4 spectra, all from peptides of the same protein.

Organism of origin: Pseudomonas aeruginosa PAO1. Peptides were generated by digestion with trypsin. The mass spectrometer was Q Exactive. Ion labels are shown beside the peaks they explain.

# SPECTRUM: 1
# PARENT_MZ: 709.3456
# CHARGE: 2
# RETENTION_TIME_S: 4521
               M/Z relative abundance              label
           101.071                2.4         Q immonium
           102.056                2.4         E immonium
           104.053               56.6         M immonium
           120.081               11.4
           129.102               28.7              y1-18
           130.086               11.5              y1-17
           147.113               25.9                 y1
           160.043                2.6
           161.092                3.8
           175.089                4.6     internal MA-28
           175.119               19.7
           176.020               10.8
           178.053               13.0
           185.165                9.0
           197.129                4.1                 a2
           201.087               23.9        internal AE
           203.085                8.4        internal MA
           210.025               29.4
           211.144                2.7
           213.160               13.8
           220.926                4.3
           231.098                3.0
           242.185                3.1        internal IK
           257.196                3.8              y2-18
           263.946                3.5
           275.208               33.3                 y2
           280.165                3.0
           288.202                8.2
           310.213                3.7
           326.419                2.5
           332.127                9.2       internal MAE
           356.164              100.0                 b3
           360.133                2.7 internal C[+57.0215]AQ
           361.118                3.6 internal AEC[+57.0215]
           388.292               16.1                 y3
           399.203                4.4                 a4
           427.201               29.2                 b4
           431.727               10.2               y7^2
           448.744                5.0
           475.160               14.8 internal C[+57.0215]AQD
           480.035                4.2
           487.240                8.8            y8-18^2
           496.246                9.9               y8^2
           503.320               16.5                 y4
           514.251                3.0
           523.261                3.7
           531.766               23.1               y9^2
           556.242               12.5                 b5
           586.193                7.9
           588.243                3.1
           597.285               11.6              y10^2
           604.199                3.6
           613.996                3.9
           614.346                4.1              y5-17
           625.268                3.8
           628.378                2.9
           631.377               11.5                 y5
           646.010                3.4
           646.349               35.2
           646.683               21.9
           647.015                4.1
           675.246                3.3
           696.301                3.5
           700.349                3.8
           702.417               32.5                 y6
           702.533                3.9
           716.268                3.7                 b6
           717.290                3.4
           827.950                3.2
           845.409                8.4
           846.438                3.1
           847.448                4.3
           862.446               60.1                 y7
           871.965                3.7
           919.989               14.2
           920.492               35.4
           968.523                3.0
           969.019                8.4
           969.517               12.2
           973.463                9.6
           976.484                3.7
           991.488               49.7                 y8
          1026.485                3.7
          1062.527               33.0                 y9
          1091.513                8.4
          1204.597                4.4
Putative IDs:
* [-17.0265]-QLMAEC[+57.0215]AQDIKK - 0.99

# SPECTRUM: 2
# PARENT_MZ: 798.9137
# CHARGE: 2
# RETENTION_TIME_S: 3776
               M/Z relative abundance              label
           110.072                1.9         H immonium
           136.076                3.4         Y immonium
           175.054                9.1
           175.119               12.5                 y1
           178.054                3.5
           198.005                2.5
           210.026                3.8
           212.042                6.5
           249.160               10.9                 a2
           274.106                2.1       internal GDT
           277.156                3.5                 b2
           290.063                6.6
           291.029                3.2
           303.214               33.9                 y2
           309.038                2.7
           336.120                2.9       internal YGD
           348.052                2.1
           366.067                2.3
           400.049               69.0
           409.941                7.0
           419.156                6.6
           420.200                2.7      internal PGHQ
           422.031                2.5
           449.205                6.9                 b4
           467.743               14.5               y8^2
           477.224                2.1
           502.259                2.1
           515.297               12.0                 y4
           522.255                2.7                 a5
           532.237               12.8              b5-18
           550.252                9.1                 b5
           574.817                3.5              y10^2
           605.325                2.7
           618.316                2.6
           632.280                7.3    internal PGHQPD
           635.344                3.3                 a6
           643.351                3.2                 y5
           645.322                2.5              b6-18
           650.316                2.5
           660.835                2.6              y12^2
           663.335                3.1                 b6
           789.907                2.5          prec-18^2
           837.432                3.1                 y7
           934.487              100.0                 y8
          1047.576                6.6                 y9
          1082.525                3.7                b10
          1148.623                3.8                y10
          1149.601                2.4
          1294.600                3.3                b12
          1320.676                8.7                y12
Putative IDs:
* IYGDTIPGHQPDKR - 0.99

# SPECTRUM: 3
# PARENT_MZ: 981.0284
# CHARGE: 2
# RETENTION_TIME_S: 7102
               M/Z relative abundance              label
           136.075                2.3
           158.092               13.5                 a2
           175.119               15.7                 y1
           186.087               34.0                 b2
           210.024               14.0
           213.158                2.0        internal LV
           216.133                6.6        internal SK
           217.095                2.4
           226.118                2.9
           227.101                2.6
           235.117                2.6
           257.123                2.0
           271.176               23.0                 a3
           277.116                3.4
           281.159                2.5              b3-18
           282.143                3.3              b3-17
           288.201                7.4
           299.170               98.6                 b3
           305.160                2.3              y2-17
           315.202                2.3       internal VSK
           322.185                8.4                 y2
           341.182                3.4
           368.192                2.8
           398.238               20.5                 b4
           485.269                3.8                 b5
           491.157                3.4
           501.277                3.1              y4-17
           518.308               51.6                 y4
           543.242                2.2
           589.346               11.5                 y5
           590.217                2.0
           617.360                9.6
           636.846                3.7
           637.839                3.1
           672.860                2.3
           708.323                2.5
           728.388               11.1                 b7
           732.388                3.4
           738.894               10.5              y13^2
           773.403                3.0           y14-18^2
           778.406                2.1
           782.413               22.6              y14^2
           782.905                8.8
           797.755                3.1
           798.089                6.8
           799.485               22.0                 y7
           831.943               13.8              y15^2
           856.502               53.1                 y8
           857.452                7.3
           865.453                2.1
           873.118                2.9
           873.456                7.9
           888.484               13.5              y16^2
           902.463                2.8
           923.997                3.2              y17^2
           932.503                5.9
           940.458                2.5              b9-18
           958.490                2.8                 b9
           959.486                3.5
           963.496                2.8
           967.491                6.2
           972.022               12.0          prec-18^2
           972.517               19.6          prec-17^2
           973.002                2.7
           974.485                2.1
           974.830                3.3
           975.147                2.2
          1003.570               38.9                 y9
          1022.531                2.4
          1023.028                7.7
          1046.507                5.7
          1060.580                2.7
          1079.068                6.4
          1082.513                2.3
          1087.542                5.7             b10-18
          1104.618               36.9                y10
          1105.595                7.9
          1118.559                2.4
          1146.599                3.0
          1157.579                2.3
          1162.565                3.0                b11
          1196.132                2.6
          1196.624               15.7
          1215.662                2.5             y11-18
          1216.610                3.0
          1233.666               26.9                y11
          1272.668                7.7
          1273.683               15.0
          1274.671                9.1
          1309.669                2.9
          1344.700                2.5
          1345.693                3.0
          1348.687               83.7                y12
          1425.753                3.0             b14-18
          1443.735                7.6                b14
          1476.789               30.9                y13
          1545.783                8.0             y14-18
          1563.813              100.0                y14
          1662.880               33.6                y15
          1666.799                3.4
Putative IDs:
* NALVSKDETFGPLAPVFR - 0.99
Likely interfering peptide: FSSPEPHLLLSEQEAPDKTVDSLELR, charge 3, m/z 979.83; its peaks: y2 = 288.201; y5 = 617.360; y6 = 732.388; y8 = 932.503; y11 = 1272.668

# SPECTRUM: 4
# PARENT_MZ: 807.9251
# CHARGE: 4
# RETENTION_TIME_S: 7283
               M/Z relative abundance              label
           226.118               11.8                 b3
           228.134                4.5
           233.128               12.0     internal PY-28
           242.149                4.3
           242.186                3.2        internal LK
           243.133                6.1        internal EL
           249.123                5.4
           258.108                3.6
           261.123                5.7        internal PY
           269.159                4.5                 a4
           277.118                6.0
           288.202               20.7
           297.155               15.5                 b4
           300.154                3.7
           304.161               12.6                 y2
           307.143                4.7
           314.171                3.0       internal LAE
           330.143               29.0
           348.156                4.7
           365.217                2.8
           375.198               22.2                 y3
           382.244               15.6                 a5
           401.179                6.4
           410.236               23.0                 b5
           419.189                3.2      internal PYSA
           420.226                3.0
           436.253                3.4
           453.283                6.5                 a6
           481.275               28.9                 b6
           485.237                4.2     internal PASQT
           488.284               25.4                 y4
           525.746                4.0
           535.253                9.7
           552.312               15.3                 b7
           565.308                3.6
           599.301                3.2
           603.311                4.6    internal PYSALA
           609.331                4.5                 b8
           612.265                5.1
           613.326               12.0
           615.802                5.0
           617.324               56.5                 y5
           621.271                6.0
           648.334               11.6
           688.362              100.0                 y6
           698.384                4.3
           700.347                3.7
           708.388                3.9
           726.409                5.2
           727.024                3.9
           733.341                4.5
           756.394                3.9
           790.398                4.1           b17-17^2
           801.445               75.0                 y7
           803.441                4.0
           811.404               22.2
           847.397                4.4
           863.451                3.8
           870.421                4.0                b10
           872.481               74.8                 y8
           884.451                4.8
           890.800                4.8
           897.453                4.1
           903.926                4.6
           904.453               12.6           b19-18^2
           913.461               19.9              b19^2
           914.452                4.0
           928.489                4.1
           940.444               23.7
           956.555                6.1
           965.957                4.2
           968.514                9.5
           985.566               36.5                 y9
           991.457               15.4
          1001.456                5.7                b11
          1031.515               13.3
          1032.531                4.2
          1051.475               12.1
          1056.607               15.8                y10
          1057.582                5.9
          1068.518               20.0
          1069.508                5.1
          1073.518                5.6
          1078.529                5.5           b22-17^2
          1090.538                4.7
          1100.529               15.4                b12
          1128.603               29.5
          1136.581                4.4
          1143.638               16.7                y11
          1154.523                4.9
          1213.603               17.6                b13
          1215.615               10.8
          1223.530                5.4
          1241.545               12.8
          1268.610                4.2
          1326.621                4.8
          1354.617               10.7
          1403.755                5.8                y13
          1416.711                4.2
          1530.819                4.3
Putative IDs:
* AGPALAAGC[+57.0215]TMVLKPASQTPYSALALAELAER - 0.99
Likely interfering peptide: FEATRQEEYSLQEYLDLC[+57.0215]K, charge 3, m/z 808.04; its peaks: b2 = 277.118; y2 = 307.143; b3 = 348.156; y3 = 420.226; y4 = 535.253; y5 = 648.334; y6 = 811.404; y7 = 940.444; b10 = 1241.545; y10 = 1268.610; b11 = 1354.617

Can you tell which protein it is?
Glutarate-semialdehyde dehydrogenase (davD, Q9I6M5).

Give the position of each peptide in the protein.
IYGDTIPGHQPDKR (126-139), AGPALAAGCTMVLKPASQTPYSALALAELAER (167-198), QLMAECAQDIKK (240-251), NALVSKDETFGPLAPVFR (379-396).

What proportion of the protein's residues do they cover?
The covered part amounts to 76 of 483 residues (16%).